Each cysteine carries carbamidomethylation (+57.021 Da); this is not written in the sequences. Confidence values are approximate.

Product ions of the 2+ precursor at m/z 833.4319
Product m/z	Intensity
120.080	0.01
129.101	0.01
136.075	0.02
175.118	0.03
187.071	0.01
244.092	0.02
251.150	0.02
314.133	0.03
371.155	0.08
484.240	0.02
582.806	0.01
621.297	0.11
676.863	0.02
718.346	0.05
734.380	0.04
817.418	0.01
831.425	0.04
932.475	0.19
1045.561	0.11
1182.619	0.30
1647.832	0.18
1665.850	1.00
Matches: {"(fo)-VGEGIHLTLNENSVR": "85%"}
Formula: C70H116N22O25 | Calculated mass: 1664.8482 Da | Precursor error: +0.6 ppm | Share of listed intensity explained: 90% | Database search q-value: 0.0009 | Measured neutral mass: 1664.849 Da | Residues whose order the peaks leave open: V1-E3, N10-V14
Peak annotations: y1 = 175.118; int GE = 187.071; int NE = 244.092; int IH = 251.150; b3 = 314.133; b4 = 371.155; b5 = 484.240; y10-H2O^2 = 582.806; b6 = 621.297; y12^2 = 676.863; y6 = 718.346; b7 = 734.380; b8-H2O = 817.418; y7 = 831.425; y8 = 932.475; y9 = 1045.561; y10 = 1182.619; precursor = 1665.850

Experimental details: Sample: Flavobacterium johnsoniae. Sample details: strain: CJ1827 (streptomycin-resistant derivative of ATCC 17061); material: cell lysate; medium: Casitone Yeast Extract (CYE); extract: anti-GFP co-immunoprecipitation after DSSO cross-linking. Protease used: trypsin. Data were collected on Q Exactive Plus. Note that fragments of known charge are reported as if singly charged.